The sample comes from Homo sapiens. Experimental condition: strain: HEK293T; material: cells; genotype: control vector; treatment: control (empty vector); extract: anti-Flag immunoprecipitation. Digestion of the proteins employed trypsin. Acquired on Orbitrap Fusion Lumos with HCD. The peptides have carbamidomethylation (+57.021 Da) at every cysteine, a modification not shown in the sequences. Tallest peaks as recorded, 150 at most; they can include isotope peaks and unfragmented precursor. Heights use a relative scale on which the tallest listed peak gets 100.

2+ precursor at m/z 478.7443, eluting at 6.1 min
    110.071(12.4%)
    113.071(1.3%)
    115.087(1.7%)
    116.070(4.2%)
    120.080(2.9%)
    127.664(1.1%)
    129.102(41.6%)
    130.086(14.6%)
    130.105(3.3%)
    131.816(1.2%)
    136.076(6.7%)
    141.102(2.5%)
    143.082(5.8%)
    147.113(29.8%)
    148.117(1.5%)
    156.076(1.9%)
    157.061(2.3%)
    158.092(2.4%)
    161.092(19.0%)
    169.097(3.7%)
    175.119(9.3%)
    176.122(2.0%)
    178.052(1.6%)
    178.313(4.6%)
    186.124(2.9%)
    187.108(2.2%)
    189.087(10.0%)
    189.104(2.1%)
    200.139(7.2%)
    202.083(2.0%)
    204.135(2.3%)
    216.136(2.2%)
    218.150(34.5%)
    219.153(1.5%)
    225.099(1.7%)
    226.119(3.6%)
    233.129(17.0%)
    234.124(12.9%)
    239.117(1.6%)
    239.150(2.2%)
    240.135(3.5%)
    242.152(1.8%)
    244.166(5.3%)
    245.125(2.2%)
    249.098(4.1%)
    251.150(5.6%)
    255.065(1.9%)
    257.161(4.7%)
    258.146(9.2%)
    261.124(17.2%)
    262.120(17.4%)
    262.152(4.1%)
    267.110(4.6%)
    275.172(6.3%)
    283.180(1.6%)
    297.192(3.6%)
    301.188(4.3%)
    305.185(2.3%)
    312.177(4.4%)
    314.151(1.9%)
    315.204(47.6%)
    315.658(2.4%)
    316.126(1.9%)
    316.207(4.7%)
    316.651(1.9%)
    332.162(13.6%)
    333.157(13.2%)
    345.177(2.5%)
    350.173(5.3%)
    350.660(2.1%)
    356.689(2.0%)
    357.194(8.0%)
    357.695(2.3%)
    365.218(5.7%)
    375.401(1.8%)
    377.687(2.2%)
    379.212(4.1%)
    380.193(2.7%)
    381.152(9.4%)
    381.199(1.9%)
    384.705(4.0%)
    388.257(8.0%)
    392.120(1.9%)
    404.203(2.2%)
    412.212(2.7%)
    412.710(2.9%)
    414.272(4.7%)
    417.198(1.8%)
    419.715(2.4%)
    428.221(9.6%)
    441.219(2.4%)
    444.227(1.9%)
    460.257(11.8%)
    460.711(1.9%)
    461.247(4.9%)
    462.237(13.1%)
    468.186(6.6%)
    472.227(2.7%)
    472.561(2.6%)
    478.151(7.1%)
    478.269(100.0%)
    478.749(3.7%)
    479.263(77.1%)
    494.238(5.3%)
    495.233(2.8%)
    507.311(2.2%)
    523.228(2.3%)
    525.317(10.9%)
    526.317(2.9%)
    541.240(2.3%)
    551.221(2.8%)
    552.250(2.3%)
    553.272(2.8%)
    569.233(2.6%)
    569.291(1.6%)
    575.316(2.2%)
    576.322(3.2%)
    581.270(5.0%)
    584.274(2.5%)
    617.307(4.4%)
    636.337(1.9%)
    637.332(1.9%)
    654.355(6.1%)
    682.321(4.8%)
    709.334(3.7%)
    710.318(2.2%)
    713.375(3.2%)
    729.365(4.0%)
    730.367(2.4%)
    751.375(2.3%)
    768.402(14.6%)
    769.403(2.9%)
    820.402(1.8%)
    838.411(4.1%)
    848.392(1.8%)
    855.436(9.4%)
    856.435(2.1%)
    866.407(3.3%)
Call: TSNEHLQK
Reliability: 99%
PTMs: none
Calculated mass: 955.4723 Da
Explained intensity: 29%
Protein match: Nucleoprotein TPR (TPR, P12270)
Residues: 245-252
Protein's organism: Homo sapiens
Order taken from the database: none
Fragment assignments: 147.113 [y1 +K], 275.172 [y2 +Q], 388.257 [y3 +L], 525.317 [y4 +H], 654.355 [y5 +E], 768.402 [y6 +N], 384.705 [y6 2+], 855.436 [y7 +S], 428.221 [y7 2+], 189.087 [b2 +TS], 569.233 [b5 +NEH], 682.321 [b6 +L], 129.102 [y1-H2O], 130.086 [y1-NH3], 257.161 [y2-H2O], 258.146 [y2-NH3], 637.332 [y5-NH3], 751.375 [y6-NH3], 838.411 [y7-NH3], 551.221 [b5-H2O], 161.092 [a2], 541.240 [a5], 379.212 [HLQ internal], 380.193 [EHL internal], 381.152 [NEH internal], 468.186 [SNEH internal], 494.238 [NEHL internal], 110.071 [immonium H], 130.105 [y1-H2O M+1], 148.117 [y1 M+1], 526.317 [y4 M+1], 769.403 [y6 M+1], 856.435 [y7 M+1]